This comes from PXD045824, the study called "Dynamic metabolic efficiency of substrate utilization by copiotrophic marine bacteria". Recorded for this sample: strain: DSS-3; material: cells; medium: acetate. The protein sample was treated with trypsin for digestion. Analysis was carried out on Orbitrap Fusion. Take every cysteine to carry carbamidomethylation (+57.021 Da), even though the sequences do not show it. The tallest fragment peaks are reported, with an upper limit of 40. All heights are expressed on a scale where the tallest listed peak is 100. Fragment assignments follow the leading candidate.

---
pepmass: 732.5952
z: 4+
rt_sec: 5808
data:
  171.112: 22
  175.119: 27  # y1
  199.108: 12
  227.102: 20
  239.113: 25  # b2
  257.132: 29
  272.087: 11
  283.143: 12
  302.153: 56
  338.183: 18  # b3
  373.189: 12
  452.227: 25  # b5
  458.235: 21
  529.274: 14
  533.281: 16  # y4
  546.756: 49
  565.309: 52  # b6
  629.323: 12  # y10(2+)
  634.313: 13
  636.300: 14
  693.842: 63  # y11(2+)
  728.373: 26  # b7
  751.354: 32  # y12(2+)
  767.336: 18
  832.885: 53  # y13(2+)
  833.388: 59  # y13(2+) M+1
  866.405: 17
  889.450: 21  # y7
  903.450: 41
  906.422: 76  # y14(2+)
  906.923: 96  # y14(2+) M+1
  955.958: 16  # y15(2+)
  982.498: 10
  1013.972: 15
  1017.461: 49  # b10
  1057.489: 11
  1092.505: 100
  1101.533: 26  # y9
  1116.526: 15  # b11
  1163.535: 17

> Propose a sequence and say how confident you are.
THVGGIYSSDVFYDERPDLNEQMVR (0.99)
Looks chimeric with: GLMAPEVMTLCDK/2 at m/z 732.85, with 171.112 -> b2, 302.153 -> b3, 373.189 -> b4, 636.300 -> y5, 767.336 -> y6, 866.405 -> y7, 1092.505 -> y9, 1163.535 -> y10